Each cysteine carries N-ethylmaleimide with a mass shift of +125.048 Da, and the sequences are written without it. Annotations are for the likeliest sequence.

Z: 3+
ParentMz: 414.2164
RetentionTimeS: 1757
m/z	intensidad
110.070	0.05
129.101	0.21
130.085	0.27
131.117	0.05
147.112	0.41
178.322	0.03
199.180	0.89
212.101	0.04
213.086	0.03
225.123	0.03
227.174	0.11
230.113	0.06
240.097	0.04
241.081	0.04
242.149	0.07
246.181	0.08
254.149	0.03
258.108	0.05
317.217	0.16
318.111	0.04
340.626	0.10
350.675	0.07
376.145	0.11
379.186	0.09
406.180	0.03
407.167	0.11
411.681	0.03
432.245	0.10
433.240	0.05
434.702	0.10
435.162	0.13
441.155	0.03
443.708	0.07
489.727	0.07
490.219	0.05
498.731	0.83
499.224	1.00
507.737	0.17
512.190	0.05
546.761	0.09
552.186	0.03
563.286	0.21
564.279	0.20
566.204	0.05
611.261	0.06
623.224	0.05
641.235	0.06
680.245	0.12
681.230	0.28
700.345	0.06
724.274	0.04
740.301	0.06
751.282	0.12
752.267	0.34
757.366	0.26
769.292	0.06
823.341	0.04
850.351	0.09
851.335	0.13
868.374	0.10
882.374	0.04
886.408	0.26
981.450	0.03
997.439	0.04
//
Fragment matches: imm H at 110.070, y1-18 at 129.101, y1-17 at 130.085, y1 at 147.112, a2 at 199.180, b2 at 227.174, internal QE-28 at 230.113, internal QE-18 at 240.097, internal IQ at 242.149, y2 at 246.181, internal QE at 258.108, y3 at 317.217, internal MDA at 318.111, y6^2+ at 350.675, y7^2+ at 379.186, y4 at 432.245, y8-18^2+ at 434.702, internal GHMD at 441.155, y8^2+ at 443.708, y9-18^2+ at 498.731, y9-17^2+ at 499.224, y9^2+ at 507.737, y5 at 563.286, y10^2+ at 564.279, y6 at 700.345, y7 at 757.366, y8 at 886.408, y9-17 at 997.439
Rank 1: LIQEGHMDAVK - 99%
Modified residues: none
Formula: C53H89N15O17S
Calculated mass: 1239.6282 Da
Precursor error: -0.6 ppm
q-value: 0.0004
Residues the ladder does not order: none

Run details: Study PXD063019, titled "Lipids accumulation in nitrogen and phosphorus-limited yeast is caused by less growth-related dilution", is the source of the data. Species in the dataset: Yarrowia lipolytica and Rhodotorula toruloides. Sample details: strain: IFO0880; material: cells; method: label-free data-dependent acquisition, Orbitrap Fusion Lumos. Digestion was done with trypsin. Fragmentation mode: HCD.